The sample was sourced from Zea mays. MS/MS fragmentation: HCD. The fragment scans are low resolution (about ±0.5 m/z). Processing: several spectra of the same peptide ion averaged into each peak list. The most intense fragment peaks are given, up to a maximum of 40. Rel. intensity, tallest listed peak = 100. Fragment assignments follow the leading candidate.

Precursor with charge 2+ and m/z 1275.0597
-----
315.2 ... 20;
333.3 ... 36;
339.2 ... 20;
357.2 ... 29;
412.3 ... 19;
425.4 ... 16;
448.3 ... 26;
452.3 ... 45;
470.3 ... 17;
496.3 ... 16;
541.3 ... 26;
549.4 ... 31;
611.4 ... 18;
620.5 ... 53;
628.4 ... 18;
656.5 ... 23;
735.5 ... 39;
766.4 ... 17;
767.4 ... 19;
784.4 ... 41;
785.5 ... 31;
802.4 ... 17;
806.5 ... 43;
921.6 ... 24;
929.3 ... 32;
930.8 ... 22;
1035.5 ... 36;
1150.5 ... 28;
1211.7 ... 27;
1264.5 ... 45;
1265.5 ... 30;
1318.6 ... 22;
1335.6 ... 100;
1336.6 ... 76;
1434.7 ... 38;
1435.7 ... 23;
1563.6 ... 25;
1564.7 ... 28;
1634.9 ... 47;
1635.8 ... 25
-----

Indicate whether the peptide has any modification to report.
The answer is no.

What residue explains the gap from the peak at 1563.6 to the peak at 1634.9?
Difference 71.3, in line with alanine (A) (residue mass 71.0).

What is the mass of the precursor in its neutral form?
In daltons, 2548.105, from (m/z − 1.00728) × 2.

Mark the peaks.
{"y_3": 333.3, "y_4": 448.3, "y_5": 549.4, "y_6": 620.5, "y_7": 735.5, "y_8": 806.5, "y_9": 921.6, "y_10": 1035.5, "y_11": 1150.5, "y_12": 1264.5, "y_13": 1335.6, "y_14": 1434.7, "y_15": 1563.6, "y_16": 1634.9, "b_8": 802.4, "y_3-H2O": 315.2, "y_13-NH3": 1318.6, "b_4-H2O": 357.2, "b_5-H2O": 470.3, "b_6-H2O": 541.3, "b_7-NH3": 656.5, "b_8-H2O": 784.4, "y_12 13C": 1265.5, "y_13 13C": 1336.6, "y_14 13C": 1435.7, "y_15 13C": 1564.7, "y_16 13C": 1635.8}

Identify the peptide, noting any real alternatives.
ESASLANELAEVANDNDADATDGEK, 0.99